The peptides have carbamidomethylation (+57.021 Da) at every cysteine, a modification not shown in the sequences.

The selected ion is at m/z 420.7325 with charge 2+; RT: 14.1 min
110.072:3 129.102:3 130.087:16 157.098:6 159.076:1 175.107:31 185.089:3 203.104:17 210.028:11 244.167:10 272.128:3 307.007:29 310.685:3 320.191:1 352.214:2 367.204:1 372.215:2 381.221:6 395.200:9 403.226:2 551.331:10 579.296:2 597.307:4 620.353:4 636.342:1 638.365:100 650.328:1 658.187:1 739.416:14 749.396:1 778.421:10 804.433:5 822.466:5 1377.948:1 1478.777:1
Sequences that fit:
1. TTSGIHPK	0.99
Modified residues: none
Calculated monoisotopic mass: 839.4501 Da
Mass error: +0.4 ppm
Share of listed intensity explained: 70%
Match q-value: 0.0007
Protein match: Platelet basic protein (PPBP, P02775)
Protein positions: 68-75
Precursor neutral mass: 839.450 Da
Residues whose order the peaks leave open: G4-I5, P7-K8
Fragment ions: 110.072 (immonium H); 129.102 (y1-H2O); 130.087 (y1-NH3); 175.107 (a2); 203.104 (b2); 244.167 (y2); 272.128 (b3-H2O); 310.685 (y6-H2O²⁺); 381.221 (y3); 551.331 (y5); 579.296 (b6-H2O); 597.307 (b6); 620.353 (y6-H2O); 638.365 (y6); 739.416 (y7)

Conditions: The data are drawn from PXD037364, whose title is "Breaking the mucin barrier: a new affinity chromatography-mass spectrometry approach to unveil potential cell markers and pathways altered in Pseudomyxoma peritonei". Species listed for the study: Homo sapiens and Trypanosoma cruzi cruzi. The study develops an affinity chromatography protocol to deplete glycoproteins, albumin and immunoglobulins from mucinous pseudomyxoma peritonei tumours so that their proteome can be measured. Soft and hard mucin samples from low- and high-grade tumours were compared with control appendix and normal colon tissue by SWATH label-free quantification. enzyme=trypsin. Which instrument? TripleTOF 6600.